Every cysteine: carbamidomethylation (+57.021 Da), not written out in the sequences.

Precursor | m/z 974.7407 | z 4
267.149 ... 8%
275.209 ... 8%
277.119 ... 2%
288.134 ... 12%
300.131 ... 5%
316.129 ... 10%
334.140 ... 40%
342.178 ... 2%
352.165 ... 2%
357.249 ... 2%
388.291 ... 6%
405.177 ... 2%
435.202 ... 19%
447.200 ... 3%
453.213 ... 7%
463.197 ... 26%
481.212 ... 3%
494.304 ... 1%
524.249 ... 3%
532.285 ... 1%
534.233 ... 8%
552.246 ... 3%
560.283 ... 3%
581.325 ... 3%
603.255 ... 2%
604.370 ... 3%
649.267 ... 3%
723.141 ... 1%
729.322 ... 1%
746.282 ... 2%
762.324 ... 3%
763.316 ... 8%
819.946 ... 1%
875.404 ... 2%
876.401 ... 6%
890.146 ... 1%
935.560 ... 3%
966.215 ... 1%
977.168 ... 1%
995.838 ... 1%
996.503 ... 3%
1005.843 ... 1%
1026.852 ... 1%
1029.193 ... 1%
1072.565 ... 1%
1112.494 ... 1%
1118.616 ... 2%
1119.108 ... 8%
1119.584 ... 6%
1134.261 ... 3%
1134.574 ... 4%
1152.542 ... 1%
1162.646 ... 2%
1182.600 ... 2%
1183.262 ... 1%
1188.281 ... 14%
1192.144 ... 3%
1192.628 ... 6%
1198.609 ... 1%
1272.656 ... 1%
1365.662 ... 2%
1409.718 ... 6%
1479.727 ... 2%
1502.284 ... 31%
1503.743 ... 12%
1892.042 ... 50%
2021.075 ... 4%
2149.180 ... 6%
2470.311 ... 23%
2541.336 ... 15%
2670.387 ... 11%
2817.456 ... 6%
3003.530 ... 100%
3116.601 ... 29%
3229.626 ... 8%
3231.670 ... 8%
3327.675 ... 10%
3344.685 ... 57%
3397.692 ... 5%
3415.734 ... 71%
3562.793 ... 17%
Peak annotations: y2 +KK at 275.209, y3 +L at 388.291, y5 +SE at 604.370, y8 +FAI at 935.560, y10++ +PE at 581.325, y15++ at 819.946, y17 +PR at 1892.042, y18 +E at 2021.075, y19 +K at 2149.180, y20++ +S at 1118.616, y21++ +F at 1192.144, y22 +S at 2470.311, y23 +A at 2541.336, y24 +E at 2670.387, y25 +F at 2817.456, y27 +GE at 3003.530, y27++ at 1502.284, y28 +I at 3116.601, y30 +NN at 3344.685, y31 +A at 3415.734, y32 +F at 3562.793, y32+++ at 1188.281, b3 +EGF at 334.140, b4 +F at 481.212, b5 +A at 552.246, y30-NH3 at 3327.675, y31-H2O at 3397.692, b3-H2O at 316.129, b4-H2O at 463.197, b5-H2O at 534.233, b6-NH3 at 649.267, b7-H2O at 762.324, b7-NH3 at 763.316, b8-H2O at 875.404, b8-NH3 at 876.401, a4 at 453.213, a5 at 524.249, EF internal at 277.119, ANN internal at 300.131, NNI internal at 342.178, GFF internal at 352.165, FANN internal at 447.200
Shortlist: {"EGFFANNIGEFEASFSKEPRPHVGSPEFAISELKK": "99%"}
Modified residues: none; Molecular formula: C178H263N45O54; Calculated mass: 3894.9217 Da; Share of listed intensity explained: 81%; Bond coverage: 20 of 34; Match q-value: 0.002; Taxon: Nitrososphaera viennensis; Precursor neutral mass: 3894.934 Da; Order not fixed by the main ion series: E1-F3, G9-E10, P19-R20, P21-S25, P26-E27, F28-I30, S31-E32

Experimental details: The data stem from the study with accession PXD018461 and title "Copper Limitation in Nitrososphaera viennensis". The sample analysed here came from Nitrososphaera viennensis EN76. The sample: strain: EN76; material: cells; treatment: copper limitation (TETA chelator); time: 13 days; extract: TRIzol protein extract. The digesting enzyme was trypsin. Instrument: Q Exactive Plus. Fragment peaks have been charge-reduced to 1+ wherever their charge could be determined.